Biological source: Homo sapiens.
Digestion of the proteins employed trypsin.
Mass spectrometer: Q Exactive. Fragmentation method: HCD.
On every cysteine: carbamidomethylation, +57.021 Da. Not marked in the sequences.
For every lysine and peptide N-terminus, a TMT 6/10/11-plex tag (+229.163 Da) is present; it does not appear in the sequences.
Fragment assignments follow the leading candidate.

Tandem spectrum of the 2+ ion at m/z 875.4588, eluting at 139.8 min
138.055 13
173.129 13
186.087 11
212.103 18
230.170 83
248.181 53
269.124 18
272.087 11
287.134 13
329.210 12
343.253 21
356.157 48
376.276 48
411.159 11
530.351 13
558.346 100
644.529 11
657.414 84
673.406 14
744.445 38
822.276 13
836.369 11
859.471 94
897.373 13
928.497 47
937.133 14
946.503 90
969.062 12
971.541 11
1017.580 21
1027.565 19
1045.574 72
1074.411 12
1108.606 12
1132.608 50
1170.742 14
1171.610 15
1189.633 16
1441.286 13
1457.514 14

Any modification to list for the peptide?
Modifications to report: none.

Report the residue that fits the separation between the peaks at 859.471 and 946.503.
Difference 87.032, in line with serine (S) (residue mass 87.032).

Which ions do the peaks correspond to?
558.346: b3, 859.471: b6, 946.503: b7, 657.414: b4, 230.170: intact tag, 1045.574: b8, 1132.608: b9, 928.497: b7-18, 744.445: b5, 343.253: b1, 1017.580: a8, 1027.565: b8-18, 269.124: internal-GQT-18, 1189.633: b10, 1171.610: b10-18, 530.351: a3, 287.134: internal-GQT, 186.087: internal-GQ

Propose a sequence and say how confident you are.
LSQVSDSVSGQTVVD
Estimated confidence: high

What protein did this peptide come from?
Pre-mRNA-processing factor 6 (PRPF6, O94906), residues 255 to 269.

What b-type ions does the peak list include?
b1, b3, b4, b5, b6, b7, b8, b9 and b10.

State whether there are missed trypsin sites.
No, none.

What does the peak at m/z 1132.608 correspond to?
The peak at m/z 1132.608 is b9: the first 9 residues (LSQVSDSVS), charge 1+.